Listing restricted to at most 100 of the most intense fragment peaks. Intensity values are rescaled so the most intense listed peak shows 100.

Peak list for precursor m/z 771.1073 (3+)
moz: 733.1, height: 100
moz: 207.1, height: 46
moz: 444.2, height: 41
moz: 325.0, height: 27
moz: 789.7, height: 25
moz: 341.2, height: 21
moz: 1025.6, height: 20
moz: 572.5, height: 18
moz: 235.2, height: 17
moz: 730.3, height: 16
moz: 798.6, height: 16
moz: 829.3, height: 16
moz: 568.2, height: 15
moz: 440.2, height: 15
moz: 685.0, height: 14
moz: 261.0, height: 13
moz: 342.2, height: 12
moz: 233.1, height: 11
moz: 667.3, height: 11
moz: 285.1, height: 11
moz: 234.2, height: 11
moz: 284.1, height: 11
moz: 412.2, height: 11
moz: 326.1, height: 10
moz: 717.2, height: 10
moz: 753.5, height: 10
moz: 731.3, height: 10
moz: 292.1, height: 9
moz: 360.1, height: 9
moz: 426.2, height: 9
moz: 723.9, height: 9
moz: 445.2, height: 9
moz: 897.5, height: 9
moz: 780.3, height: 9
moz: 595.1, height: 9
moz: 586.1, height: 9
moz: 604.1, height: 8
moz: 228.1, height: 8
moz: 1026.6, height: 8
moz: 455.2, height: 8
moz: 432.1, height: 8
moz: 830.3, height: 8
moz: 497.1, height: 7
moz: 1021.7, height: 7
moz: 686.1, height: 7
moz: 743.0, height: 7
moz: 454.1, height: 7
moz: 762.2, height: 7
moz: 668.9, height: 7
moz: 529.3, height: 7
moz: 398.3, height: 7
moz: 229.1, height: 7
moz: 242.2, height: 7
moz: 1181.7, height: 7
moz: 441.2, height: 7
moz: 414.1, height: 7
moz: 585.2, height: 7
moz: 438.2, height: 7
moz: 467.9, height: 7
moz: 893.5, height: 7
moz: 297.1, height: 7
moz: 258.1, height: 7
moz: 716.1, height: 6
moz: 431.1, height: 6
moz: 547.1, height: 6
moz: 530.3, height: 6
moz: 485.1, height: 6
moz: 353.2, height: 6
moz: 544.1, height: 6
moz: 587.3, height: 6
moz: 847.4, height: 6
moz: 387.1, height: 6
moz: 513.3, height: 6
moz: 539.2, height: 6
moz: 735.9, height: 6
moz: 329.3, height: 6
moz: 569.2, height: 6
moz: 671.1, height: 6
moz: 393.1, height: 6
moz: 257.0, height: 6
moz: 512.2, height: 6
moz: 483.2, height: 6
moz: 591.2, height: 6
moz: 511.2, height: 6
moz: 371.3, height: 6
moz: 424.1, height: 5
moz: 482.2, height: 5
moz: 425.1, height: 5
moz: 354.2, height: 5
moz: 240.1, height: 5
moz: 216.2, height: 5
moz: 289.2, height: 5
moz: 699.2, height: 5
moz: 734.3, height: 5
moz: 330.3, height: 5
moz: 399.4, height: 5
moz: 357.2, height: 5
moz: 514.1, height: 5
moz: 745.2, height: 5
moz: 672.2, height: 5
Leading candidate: SFGTGNGLIPGEGVGAVLLKPLSK, 99%
PTMs: none
Chemical formula: C105H175N27O31
Theoretical neutral mass: 2310.2947 Da
Error: +2.3 ppm
Intensity explained: 34%
Bond coverage: 11 of 23
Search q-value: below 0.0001
Protein match: Polyketide synthase PksR (pksR, O31784)
Residues: 753-776
Species: Bacillus subtilis
Neutral mass: 2310.300 Da
Residues whose order the peaks leave open: S1-F2, G5-L8, P10-E12, G13-V14, G15-A16, P21-K24
Matched peaks:
ion	m/z
a2	207.1
y2-H2O	216.2
b2	235.2
b3	292.1
b4	393.1
y4	444.2
y4 13C	445.2
y5	572.5
y15 2+	733.1
y16 2+	789.7
y7	798.6
b9	847.4
y8	897.5
y10	1025.6
y10 13C	1026.6
y12	1181.7

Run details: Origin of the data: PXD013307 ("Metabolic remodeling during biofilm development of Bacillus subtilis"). The sample material stems from Bacillus subtilis subsp. subtilis NCIB 3610 = ATCC 6051 = DSM 10. Experimental condition: strain: NCIB 3610; material: pellicle biofilm cells; time: 28 h. The proteins had been digested by trypsin. These are HCD spectra. MS2 resolution: low (0.5 m/z tolerance).